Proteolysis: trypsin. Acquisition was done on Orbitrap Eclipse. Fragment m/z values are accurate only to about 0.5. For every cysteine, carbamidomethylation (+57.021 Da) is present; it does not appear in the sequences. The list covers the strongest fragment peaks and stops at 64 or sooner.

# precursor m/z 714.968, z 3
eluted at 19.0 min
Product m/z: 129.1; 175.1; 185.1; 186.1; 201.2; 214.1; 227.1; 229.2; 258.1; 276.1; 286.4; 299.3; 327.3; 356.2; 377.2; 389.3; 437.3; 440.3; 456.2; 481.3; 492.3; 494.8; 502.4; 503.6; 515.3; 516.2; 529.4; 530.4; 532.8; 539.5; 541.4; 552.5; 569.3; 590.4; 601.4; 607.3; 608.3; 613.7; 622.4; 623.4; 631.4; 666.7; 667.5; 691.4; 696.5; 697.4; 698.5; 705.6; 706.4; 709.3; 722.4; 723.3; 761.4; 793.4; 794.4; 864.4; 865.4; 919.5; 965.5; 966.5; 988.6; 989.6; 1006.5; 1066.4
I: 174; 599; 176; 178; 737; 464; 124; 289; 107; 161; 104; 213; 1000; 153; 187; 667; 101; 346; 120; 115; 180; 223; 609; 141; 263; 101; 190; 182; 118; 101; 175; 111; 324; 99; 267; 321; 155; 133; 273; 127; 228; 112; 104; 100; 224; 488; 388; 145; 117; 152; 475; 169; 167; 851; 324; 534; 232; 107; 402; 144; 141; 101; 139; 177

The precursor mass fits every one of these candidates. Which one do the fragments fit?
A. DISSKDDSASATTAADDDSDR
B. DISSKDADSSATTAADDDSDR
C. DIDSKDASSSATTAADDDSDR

(A)
How many b and y ions does each candidate match? 17 for A, 15 for B and 15 for C.

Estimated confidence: almost certain
Explained peaks: y1 (175.1); y3 (377.2); y4 (492.3); y5 (607.3); y6 (722.4); y7 (793.4); y8 (864.4); y9 (965.5); y10 (1066.4); y11++ (569.3); b2 (229.2); b7 (761.4); b9 (919.5); b10 (1006.5); b11++ (539.5); b10-H2O++ (494.8); b13-H2O++ (631.4); a2 (201.2); parent-H2O+++ (709.3); y5 isotope (608.3); y6 isotope (723.3); y7 isotope (794.4); y8 isotope (865.4); y9 isotope (966.5)